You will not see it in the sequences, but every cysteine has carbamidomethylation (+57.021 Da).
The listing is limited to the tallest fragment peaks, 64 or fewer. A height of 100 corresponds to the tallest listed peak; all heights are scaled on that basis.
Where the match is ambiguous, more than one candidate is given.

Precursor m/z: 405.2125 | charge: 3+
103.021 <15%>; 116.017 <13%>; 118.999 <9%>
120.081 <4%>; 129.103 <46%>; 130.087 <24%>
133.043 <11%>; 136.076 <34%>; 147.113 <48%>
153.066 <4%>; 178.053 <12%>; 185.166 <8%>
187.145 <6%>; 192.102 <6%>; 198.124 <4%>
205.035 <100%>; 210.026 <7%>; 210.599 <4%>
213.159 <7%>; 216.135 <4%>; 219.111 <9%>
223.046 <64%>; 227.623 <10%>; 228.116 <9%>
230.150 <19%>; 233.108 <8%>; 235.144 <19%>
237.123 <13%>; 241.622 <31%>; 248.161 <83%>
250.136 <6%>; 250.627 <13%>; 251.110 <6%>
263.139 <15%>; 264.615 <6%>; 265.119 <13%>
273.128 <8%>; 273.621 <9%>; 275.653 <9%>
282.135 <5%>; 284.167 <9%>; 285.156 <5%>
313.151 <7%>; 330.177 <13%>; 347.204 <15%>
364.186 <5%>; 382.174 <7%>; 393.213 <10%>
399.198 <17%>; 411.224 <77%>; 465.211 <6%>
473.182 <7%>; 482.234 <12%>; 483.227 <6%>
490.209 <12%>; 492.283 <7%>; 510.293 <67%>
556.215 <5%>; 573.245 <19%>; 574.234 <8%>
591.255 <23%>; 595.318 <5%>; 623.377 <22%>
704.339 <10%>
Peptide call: KSNCTLVYTK (99%)
Modified residues: only the fixed ones | Molecular formula: C52H88N14O17S | Theoretical neutral mass: 1212.6173 Da | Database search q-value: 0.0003 | Measured neutral mass: 1212.616 Da
Matched peaks: [(147.113, "y1"), (248.161, "y2"), (411.224, "y3"), (510.293, "y4"), (623.377, "y5"), (216.135, "b2"), (330.177, "b3"), (490.209, "b4"), (591.255, "b5"), (704.339, "b6"), (129.103, "y1-18"), (130.087, "y1-17"), (230.150, "y2-18"), (393.213, "y3-18"), (492.283, "y4-18"), (198.124, "b2-18"), (313.151, "b3-17"), (473.182, "b4-17"), (573.245, "b5-18"), (574.234, "b5-17"), (185.166, "internal LV-28"), (213.159, "internal LV"), (235.144, "internal VY-28"), (237.123, "internal YT-28"), (263.139, "internal VY"), (265.119, "internal YT"), (364.186, "internal VYT"), (133.043, "imm C(cam)"), (136.076, "imm Y")]

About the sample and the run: The protease used was trypsin. Recorded with HCD fragmentation (instrument: Q Exactive).